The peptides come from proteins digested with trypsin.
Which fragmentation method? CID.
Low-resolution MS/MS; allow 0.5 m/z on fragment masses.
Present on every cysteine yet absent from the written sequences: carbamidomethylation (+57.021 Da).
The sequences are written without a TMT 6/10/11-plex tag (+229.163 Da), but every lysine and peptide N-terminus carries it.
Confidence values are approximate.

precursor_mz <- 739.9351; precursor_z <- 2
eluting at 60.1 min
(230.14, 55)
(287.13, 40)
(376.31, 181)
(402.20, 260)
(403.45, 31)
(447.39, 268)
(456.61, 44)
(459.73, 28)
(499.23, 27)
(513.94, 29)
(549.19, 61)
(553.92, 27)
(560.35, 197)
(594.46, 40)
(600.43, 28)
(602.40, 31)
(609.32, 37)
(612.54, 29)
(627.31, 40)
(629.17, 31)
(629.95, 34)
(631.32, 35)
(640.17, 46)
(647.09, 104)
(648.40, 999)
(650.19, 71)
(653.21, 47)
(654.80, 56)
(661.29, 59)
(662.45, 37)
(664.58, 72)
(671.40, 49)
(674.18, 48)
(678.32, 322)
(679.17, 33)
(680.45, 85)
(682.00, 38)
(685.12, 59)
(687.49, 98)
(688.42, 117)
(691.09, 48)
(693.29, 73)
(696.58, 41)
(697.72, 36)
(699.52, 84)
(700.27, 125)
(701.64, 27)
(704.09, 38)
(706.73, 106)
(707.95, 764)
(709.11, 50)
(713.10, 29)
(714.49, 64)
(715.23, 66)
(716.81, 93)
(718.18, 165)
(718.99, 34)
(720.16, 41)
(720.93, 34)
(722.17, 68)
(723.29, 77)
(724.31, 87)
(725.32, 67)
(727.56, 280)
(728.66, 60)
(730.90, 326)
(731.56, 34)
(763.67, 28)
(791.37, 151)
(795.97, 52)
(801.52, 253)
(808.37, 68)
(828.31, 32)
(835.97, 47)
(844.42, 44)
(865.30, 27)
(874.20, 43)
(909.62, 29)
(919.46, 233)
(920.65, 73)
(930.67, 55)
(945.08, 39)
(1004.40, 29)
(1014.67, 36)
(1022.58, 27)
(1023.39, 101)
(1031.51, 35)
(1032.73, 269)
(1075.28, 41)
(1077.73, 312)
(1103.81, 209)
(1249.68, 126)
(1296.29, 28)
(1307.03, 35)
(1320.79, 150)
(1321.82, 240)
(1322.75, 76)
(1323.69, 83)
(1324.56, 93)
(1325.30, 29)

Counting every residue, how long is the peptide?
Length: 9 residues.

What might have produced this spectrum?
GDFELQIAK
ID confidence: high, 99%

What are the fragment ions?
287.13 b1, 376.31 y1, 402.20 b2, 447.39 y2, 549.19 b3, 560.35 y3, 671.40 y4-NH3, 678.32 b4, 679.17 b4 isotope, 688.42 y4, 730.90 p-H2O(2+), 791.37 b5, 801.52 y5, 919.46 b6, 920.65 b6 isotope, 1077.73 y7

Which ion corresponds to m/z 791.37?
Ion b5 is the peak at m/z 791.37: the first 5 residues (GDFEL), charge 1+.

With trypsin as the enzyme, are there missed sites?
Missed sites: 0.

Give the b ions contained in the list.
b1, b2, b3, b4, b5 and b6.